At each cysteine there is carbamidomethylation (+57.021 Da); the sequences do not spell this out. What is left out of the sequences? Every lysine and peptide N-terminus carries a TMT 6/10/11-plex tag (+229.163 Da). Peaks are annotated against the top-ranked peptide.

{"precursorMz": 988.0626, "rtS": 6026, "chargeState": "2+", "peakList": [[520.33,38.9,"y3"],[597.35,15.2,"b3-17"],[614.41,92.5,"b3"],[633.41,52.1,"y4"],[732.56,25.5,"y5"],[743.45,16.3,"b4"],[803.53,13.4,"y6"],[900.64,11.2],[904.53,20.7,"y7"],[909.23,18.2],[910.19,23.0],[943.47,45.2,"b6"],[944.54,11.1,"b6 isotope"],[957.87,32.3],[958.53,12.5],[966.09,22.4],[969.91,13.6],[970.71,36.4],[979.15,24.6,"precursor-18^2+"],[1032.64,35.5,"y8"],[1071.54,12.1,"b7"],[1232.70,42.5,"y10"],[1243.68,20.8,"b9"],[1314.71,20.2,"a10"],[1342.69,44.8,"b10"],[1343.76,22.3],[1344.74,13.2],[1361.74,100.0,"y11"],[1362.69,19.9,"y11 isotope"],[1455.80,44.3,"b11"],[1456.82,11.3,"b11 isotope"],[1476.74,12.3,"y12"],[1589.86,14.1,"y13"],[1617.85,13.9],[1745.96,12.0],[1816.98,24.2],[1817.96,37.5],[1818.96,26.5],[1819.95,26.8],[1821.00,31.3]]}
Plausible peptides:
#1 RLDEAEQTAVLGSK (secure, 99%)
Modified residues: only the fixed ones
Bond coverage: 10 of 13
Species: Mus musculus
Measured neutral mass: 1974.111 Da
Order not fixed by the main ion series: A5-E6, G12-K14

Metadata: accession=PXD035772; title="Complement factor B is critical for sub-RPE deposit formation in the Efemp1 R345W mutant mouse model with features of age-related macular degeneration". The sample was prepared from Mus musculus. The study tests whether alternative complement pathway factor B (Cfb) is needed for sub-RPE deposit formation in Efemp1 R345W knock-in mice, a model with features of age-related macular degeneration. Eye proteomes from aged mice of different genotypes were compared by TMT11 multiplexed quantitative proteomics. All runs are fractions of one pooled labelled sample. The peptides result from digestion with trypsin. Run on Orbitrap Fusion Lumos, fragmented with CID. Expect fragment mass errors of up to 0.5 m/z.